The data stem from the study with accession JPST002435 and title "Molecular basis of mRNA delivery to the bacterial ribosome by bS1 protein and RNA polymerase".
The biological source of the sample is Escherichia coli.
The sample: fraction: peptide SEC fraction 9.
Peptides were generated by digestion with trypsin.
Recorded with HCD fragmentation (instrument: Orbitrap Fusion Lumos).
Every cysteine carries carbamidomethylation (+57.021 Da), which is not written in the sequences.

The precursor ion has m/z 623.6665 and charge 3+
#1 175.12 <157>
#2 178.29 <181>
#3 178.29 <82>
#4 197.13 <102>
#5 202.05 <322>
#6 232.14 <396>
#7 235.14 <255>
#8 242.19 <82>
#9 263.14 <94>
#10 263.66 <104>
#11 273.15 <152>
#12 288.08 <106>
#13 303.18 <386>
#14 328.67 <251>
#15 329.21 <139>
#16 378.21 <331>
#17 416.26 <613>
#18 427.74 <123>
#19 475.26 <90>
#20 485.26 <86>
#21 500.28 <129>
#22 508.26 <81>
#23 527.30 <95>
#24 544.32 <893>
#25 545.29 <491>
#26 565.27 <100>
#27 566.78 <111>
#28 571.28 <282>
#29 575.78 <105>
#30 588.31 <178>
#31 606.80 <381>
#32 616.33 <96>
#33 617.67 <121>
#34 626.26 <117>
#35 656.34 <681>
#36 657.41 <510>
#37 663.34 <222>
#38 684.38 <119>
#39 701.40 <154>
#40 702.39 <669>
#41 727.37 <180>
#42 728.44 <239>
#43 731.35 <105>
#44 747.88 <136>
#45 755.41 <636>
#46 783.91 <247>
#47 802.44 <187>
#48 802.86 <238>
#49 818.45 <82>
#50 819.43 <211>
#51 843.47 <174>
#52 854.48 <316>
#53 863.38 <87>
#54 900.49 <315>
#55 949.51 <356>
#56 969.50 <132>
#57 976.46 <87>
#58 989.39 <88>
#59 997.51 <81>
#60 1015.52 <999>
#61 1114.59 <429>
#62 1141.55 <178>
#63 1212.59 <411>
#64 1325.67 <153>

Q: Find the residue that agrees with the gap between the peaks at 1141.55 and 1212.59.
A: Taking the difference yields 71.04, in agreement with alanine (A), residue mass 71.04.

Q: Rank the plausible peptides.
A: {"KADVNQVVDGDALQLAGR": "99%"}

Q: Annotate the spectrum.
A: 175.12 y1 | 232.14 y2 | 288.08 internal DGD | 303.18 y3 | 328.67 b6^2+ | 329.21 y6^2+ | 378.21 b7^2+ | 416.26 y4 | 427.74 b8^2+ | 485.26 b9^2+ | 508.26 y10^2+ | 527.30 y5-NH3 | 544.32 y5 | 571.28 b11^2+ | 606.80 b12^2+ | 617.67 p-H2O^3+ | 656.34 b6 | 657.41 y6 | 663.34 b13^2+ | 727.37 b14^2+ | 728.44 y7 | 755.41 b7 | 783.91 b15^2+ | 819.43 b16^2+ | 843.47 y8 | 854.48 b8 | 900.49 y9 | 969.50 b9 | 997.51 y10-H2O | 1015.52 y10 | 1114.59 y11 | 1141.55 b11 | 1212.59 b12 | 1325.67 b13

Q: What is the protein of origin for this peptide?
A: tRNA pseudouridine synthase D (truD, Q8X7Y6), residues 213 to 230.

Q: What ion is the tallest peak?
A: mz=1015.52; ion=y10; description=the last 10 residues (DGDALQLAGR), charge 1+

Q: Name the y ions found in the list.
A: y1, y2, y3, y4, y5, y6, y7, y8, y9, y10 and y11.

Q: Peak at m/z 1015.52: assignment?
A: The ion y10 accounts for m/z 1015.52: the last 10 residues (DGDALQLAGR), charge 1+.